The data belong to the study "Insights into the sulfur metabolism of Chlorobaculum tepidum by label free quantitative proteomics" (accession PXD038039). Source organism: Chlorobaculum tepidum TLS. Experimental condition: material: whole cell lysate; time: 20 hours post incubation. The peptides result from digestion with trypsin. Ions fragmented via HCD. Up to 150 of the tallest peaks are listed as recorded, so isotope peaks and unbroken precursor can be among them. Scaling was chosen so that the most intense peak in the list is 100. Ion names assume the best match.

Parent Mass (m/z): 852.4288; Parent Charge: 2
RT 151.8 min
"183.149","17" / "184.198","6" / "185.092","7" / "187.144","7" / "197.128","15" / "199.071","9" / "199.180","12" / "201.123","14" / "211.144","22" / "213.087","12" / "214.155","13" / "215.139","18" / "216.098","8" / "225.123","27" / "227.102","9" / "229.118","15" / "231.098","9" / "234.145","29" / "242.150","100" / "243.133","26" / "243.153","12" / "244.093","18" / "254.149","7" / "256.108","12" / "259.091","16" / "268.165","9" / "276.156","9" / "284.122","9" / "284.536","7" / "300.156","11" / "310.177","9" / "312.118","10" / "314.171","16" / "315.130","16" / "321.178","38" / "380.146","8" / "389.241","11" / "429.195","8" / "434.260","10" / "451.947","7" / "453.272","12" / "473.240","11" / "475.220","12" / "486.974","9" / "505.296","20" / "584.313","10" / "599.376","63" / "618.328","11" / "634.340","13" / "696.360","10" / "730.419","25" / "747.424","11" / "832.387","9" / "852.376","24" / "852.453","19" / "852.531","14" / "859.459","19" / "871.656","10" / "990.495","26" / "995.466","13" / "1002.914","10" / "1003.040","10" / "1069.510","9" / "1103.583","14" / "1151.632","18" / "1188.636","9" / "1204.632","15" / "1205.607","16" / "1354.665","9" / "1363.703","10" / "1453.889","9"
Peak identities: y2 +EK (276.156), y3 +L (389.241), y5 +PL (599.376), y6 +M (730.419), y7 +E (859.459), y8 +M (990.495), y9 +L (1103.583), y10 +T (1204.632), b3 +AVE (300.156), b4 +E (429.195), b7-H2O (696.360), int PLLE (453.272), int TLME (475.220)
Candidate sequences: {"AVEEATLMEMPLLEK": "90%"}
PTMs: none | Bonds covered: 10 of 14 | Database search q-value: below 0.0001 | Source protein: MotA/TolQ/ExbB proton channel family protein (CT1586, Q8KC40) | Species: Chlorobaculum tepidum | Observed mass: 1702.843 Da | Residues the ladder does not order: A1-E3, P11-L12, E14-K15